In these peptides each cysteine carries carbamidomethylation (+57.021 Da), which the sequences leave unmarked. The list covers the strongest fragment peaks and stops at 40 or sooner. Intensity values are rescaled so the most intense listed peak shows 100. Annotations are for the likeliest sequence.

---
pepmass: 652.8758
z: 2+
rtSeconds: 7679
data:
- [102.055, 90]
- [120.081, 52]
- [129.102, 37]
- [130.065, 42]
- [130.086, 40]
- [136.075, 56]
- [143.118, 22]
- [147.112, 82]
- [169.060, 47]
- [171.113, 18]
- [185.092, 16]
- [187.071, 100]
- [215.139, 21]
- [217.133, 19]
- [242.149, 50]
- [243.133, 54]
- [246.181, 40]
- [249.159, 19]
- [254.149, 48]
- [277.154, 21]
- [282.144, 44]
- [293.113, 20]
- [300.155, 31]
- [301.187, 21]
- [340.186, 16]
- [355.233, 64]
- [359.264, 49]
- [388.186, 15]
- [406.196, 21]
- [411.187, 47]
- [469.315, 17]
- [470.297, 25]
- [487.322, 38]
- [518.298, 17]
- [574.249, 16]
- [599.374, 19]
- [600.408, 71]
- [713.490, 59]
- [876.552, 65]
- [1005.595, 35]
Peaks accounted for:
* 147.112 = y1+ +K
* 246.181 = y2+ +V
* 359.264 = y3+ +L
* 487.322 = y4+ +Q
* 600.408 = y5+ +L
* 713.490 = y6+ +L
* 876.552 = y7+ +Y
* 1005.595 = y8+ +E
* 187.071 = b2+ +EG
* 300.155 = b3+ +L
* 129.102 = y1-H2O+
* 130.086 = y1-NH3+
* 469.315 = y4-H2O+
* 470.297 = y4-NH3+
* 169.060 = b2-H2O+
* 282.144 = b3-H2O+
* 411.187 = b4-H2O+
* 574.249 = b5-H2O+
* 102.055 = a1+
* 143.118 = internal-GL-CO
* 171.113 = internal-GL
* 215.139 = internal-LE-CO
* 242.149 = internal-LQ
* 243.133 = internal-LE
* 249.159 = internal-YL-CO
* 277.154 = internal-YL
* 293.113 = internal-EY
* 355.233 = internal-LLQ
* 388.186 = internal-LEY-H2O
* 406.196 = internal-LEY
* 518.298 = internal-YLLQ
* 136.075 = immonium Y
First choice: EGLEYLLQLVK 99%
Elemental formula: C61H101N13O18 | Mass error: -1.3 ppm | Measured neutral mass: 1303.737 Da | Stretches of unproven order: E1-G2

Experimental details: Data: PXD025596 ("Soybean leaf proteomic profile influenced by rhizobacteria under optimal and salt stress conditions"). Taxon: Glycine max. Experimental condition: material: leaf; setting: growth chamber, vermiculite; time: 28 days after planting. The sample was digested using trypsin. Instrument = Q Exactive HF.